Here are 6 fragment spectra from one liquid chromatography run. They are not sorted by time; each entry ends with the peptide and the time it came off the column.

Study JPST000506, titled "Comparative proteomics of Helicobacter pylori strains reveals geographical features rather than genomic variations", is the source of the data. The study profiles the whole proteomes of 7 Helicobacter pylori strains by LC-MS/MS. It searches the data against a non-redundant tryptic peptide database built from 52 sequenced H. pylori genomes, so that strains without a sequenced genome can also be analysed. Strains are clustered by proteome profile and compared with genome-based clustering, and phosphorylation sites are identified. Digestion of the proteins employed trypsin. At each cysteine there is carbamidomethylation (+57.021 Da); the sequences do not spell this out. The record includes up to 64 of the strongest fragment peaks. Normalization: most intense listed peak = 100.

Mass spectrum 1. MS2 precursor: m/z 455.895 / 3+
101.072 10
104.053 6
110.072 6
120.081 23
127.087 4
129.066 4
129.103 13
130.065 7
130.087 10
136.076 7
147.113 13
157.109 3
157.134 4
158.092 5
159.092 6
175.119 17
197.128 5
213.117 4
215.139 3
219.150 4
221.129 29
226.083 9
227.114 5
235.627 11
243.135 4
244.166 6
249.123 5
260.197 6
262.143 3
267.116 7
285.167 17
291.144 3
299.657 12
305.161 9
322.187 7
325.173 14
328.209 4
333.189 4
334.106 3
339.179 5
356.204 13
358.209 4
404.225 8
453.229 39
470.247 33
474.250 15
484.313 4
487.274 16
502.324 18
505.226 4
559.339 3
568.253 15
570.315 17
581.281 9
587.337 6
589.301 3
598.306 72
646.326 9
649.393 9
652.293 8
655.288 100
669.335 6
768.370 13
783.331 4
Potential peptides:
1. RQANQISDMFR - high, 99%
Explained peaks: 175.119 -> y1, 322.187 -> y2, 453.229 -> y3, 568.253 -> y4, 655.288 -> y5, 768.370 -> y6, 285.167 -> b2, 356.204 -> b3, 470.247 -> b4, 235.627 -> b4 2+, 598.306 -> b5, 299.657 -> b5 2+, 157.109 -> y1-H2O, 158.092 -> y1-NH3, 305.161 -> y2-NH3, 339.179 -> b3-NH3, 581.281 -> b5-NH3, 291.144 -> b5-NH3 2+, 328.209 -> a3, 570.315 -> a5, 334.106 -> int. SDM, 101.072 -> Imm-Q, 104.053 -> Imm-M, 120.081 -> Imm-F
Recorded at 92.1 min

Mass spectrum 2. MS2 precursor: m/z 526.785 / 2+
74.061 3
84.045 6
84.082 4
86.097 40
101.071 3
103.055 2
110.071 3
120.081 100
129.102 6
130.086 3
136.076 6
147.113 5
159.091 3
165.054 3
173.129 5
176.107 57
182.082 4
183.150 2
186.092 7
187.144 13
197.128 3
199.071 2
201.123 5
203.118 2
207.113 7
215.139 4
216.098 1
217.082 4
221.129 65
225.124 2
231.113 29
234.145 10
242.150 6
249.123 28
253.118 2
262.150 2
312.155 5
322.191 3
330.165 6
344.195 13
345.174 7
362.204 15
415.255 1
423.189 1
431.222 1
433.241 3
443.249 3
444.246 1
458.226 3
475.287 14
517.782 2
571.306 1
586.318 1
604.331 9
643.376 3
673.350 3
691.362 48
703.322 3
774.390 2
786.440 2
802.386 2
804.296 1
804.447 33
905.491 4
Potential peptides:
1. FTLSEIQSK - high, 99%
Explained peaks: 147.113 -> y1, 234.145 -> y2, 475.287 -> y4, 604.331 -> y5, 804.447 -> y7, 905.491 -> y8, 249.123 -> b2, 362.204 -> b3, 691.362 -> b6, 129.102 -> y1-H2O, 130.086 -> y1-NH3, 345.174 -> y3-NH3, 586.318 -> y5-H2O, 786.440 -> y7-H2O, 444.246 -> y8-H2O 2+, 231.113 -> b2-H2O, 344.195 -> b3-H2O, 673.350 -> b6-H2O, 221.129 -> a2, 517.782 -> prec-H2O 2+, 173.129 -> int. LS-CO, 187.144 -> int. TL-CO, 197.128 -> int. TL-H2O, 199.071 -> int. SE-H2O, 201.123 -> int. LS, 215.139 -> int. TL, 216.098 -> int. QS, 217.082 -> int. SE, 242.150 -> int. IQ, 312.155 -> int. LSE-H2O, 330.165 -> int. LSE, 443.249 -> int. LSEI, 458.226 -> int. SEIQ, 74.061 -> Imm-T, 84.045 -> Imm-E-H2O, 84.082 -> Imm-K-NH3, 86.097 -> Imm-L/I, 101.071 -> Imm-Q, 120.081 -> Imm-F
Recorded at 106.5 min

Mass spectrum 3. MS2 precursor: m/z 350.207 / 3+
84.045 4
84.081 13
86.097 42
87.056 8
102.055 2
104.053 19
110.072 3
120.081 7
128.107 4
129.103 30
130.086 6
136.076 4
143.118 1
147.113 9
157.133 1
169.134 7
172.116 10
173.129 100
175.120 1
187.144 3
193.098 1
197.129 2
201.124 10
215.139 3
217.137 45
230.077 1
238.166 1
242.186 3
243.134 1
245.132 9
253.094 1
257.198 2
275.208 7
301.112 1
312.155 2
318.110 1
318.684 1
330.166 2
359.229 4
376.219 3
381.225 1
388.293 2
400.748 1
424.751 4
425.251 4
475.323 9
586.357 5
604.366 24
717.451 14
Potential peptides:
1. SLMLESLKK - high, 99%
Explained peaks: 147.113 -> y1, 275.208 -> y2, 388.293 -> y3, 475.323 -> y4, 238.166 -> y4 2+, 604.366 -> y5, 717.451 -> y6, 359.229 -> y6 2+, 424.751 -> y7 2+, 201.124 -> b2, 129.103 -> y1-H2O, 130.086 -> y1-NH3, 257.198 -> y2-H2O, 586.357 -> y5-H2O, 173.129 -> a2, 215.139 -> int. LE-CO, 217.137 -> int. LM-CO, 242.186 -> int. LK, 243.134 -> int. LE, 245.132 -> int. LM, 312.155 -> int. LES-H2O, 330.166 -> int. LES, 84.045 -> Imm-E-H2O, 84.081 -> Imm-K-NH3, 86.097 -> Imm-L/I, 102.055 -> Imm-E, 104.053 -> Imm-M, 425.251 -> y7 2+ iso1
Recorded at 71.5 min

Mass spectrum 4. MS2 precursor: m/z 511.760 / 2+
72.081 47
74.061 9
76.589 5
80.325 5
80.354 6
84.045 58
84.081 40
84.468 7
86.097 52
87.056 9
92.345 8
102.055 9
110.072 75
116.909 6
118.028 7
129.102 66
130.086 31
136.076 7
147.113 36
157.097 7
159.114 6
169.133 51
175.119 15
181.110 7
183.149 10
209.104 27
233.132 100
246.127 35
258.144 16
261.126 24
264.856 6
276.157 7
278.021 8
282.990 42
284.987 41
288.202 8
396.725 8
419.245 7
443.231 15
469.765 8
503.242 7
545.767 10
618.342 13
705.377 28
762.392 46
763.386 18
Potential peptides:
1. M(ox)LGSAQMIR - high, 99%
Explained peaks: 175.119 -> y1, 288.202 -> y2, 419.245 -> y3, 618.342 -> y5, 705.377 -> y6, 762.392 -> y7, 261.126 -> b2, 233.132 -> a2, 503.242 -> prec-NH3 2+, 258.144 -> int. LGS, 84.045 -> Imm-Q-NH3, 86.097 -> Imm-L/I
Recorded at 30.0 min

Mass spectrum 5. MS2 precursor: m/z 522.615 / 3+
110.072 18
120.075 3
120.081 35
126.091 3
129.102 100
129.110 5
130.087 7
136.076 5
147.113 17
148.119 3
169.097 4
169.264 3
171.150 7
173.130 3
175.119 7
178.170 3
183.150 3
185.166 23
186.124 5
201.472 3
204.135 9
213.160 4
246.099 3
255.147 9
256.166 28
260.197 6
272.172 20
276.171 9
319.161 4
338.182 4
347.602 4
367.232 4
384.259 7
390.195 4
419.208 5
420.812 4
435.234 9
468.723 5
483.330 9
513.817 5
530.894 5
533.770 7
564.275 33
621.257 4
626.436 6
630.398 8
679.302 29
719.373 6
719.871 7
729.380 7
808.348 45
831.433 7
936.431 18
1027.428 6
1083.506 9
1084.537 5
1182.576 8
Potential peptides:
1. KGVVVFKEDEYPR - high, 99%
Explained peaks: 175.119 -> y1, 272.172 -> y2, 435.234 -> y3, 564.275 -> y4, 679.302 -> y5, 808.348 -> y6, 936.431 -> y7, 468.723 -> y7 2+, 1083.506 -> y8, 1182.576 -> y9, 719.373 -> y12 2+, 186.124 -> b2, 384.259 -> b4, 483.330 -> b5, 630.398 -> b6, 255.147 -> y2-NH3, 169.097 -> b2-NH3, 367.232 -> b4-NH3, 256.166 -> int. GVV, 276.171 -> int. FK, 120.081 -> Imm-F, 136.076 -> Imm-Y, 719.871 -> y12 2+ iso1
Recorded at 54.9 min

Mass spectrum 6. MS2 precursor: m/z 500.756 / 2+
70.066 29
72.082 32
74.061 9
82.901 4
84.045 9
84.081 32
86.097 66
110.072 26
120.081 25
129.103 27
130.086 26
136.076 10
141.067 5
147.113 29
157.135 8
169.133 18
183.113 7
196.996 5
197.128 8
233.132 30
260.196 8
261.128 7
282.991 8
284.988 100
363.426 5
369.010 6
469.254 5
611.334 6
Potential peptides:
1. M(ox)LESYTLK - high, 99%
Explained peaks: 147.113 -> y1, 260.196 -> y2, 611.334 -> y5, 261.128 -> b2, 129.103 -> y1-H2O, 130.086 -> y1-NH3, 197.128 -> b2-CH4SO, 233.132 -> a2, 74.061 -> Imm-T, 84.045 -> Imm-E-H2O, 84.081 -> Imm-K-NH3, 86.097 -> Imm-L/I, 136.076 -> Imm-Y
Recorded at 43.4 min